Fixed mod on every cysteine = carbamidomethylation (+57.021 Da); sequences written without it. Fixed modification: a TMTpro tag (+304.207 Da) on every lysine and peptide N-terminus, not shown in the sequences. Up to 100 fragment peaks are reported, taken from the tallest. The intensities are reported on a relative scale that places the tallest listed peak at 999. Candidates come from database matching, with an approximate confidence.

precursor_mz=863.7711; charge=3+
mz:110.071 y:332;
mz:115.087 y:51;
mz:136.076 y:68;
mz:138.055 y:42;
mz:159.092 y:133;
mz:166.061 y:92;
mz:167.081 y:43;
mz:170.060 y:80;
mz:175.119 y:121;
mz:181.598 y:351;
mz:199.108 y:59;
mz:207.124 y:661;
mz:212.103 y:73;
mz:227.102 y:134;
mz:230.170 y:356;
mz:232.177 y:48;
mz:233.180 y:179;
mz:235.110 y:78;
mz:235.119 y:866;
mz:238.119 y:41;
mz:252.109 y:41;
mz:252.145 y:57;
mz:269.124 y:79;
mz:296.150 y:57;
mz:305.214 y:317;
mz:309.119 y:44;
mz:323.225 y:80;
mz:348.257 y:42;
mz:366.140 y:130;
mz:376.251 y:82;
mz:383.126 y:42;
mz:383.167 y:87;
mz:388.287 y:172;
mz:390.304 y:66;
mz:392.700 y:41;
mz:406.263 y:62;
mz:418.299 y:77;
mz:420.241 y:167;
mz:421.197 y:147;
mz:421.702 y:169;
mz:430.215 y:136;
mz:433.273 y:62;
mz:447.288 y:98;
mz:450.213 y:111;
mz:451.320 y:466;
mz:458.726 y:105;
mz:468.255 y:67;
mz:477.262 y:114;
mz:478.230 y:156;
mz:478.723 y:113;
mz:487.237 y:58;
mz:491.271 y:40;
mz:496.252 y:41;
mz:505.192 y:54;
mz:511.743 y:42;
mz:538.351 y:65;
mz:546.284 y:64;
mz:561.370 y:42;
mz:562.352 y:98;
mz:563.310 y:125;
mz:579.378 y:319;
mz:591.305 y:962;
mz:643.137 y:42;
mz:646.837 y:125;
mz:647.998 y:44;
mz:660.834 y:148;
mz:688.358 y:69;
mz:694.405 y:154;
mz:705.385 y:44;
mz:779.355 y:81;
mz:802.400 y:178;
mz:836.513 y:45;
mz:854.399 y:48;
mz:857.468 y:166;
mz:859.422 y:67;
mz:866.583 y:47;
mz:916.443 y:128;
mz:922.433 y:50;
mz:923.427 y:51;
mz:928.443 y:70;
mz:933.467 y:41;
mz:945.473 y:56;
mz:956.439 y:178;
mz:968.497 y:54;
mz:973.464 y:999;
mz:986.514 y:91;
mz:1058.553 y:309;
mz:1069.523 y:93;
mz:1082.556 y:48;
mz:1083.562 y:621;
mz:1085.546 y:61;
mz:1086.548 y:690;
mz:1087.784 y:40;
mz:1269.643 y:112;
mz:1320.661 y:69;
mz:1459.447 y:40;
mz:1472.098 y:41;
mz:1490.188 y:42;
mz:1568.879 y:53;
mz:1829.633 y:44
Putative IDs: {"N(+0.98)GNPNGGGLPHWPEYDQK": "high"}
Calculated mass: 2588.2905 Da | Precursor mass error: +0.4 ppm | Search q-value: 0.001 | Measured neutral mass: 2588.291 Da | Order taken from the database: P10-H11
Peak labels:
  973.464 b8
  591.305 b3
  235.119 int(PH)
  1086.548 b9
  207.124 int(PH-CO)
  1083.562 y6
  451.320 y1
  110.071 imm(H)
  579.378 y2
  305.214 cleaved tag
  1058.553 a9
  802.400 b5
  956.439 b8-NH3
  420.241 b1
  857.468 y4
  694.405 y3
  660.834 b11²⁺
  421.197 int(PHW)
  227.102 int(PE)
  159.092 imm(W)
  916.443 b7
  563.310 a3
  477.262 b2
  1269.643 y7
  562.352 y2-NH3
  1069.523 b9-NH3
  986.514 y5
  383.167 int(GNPN)
  269.124 int(GNP)
  212.103 int(NP)
  1320.661 b11
  688.358 b4
  136.076 imm(Y)
  859.422 b6
  199.108 int(PE-CO)
  945.473 a8
  505.192 int(PEYD)
  968.497 y5-H2O
  561.370 y2-H2O
  496.252 int(PNGGGL)

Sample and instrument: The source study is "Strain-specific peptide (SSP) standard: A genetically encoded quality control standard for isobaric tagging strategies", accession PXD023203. Sample species: Mus musculus. The sample: material: liver; mixed channels: liver from 8 mouse strains (129S1/SvImJ, A/J, C57BL/6J, CAST/EiJ, NOD/ShiLtJ, NZO/HlLtJ, PWK/PhJ, WSB/EiJ). Enzyme: trypsin. Tandem mass spectra were obtained on Orbitrap Eclipse by means of HCD fragmentation.